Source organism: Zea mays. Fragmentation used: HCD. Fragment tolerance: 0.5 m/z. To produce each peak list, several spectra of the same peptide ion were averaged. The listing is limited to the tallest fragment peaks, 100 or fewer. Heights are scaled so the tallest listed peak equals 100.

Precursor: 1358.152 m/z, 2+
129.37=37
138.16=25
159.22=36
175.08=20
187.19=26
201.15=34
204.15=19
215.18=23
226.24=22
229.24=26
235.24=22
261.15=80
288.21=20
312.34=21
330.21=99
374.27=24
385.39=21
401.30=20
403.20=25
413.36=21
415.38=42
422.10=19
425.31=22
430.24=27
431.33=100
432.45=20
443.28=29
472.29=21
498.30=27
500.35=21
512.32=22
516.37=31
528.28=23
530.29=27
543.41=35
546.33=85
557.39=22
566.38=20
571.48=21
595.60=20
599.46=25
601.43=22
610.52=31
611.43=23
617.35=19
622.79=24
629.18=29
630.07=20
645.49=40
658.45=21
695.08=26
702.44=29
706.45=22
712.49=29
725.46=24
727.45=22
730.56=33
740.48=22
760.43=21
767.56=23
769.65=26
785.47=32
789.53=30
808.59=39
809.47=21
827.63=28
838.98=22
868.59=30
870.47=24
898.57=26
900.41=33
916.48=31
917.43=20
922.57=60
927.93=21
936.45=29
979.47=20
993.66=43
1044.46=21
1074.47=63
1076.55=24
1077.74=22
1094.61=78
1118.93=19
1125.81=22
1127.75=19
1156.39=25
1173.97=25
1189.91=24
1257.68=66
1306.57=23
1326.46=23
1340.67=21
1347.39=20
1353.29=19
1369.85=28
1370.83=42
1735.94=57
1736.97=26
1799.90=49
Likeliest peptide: TLDLWTDAPGM[+15.9949]QLYTANYVDGIGGK
Confidence: secure
Mods: oxidation on M11
Order taken from the database: T1-L2, W5-T6, D7-A8, P9-Q12, T15-A16, G24-K25
Peak labels:
y2	204.15
y3	261.15
y4	374.27
y5	431.33
y6	546.33
y7	645.49
y8	808.59
y9	922.57
y11	1094.61
y12	1257.68
y13	1370.83
y17	1799.90
y17(2+)	900.41
b2	215.18
b3	330.21
b4	443.28
b6	730.56
b8	916.48
y5-H2O	413.36
b4-H2O	425.31
b6-H2O	712.49
b8-H2O	898.57
a5	601.43
a6	702.44
a2 or y2-NH3	187.19
y10 or y19(2+)	993.66
Imm-W	159.22
y5 isotope	432.45
y8 isotope	809.47
b8 isotope	917.43